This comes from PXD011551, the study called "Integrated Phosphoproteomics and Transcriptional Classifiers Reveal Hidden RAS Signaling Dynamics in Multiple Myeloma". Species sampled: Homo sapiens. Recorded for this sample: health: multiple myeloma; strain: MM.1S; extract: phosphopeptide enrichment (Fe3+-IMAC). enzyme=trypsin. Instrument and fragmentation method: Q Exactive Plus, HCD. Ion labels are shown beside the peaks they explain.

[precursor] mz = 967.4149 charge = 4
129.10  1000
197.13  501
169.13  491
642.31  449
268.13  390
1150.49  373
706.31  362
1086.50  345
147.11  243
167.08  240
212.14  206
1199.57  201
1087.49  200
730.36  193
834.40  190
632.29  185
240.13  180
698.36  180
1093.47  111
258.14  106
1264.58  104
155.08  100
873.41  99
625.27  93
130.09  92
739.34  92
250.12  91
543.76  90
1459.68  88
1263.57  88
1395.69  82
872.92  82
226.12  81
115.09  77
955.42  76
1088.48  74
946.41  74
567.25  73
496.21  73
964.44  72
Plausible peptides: unknown
Precursor neutral mass: 3865.630 Da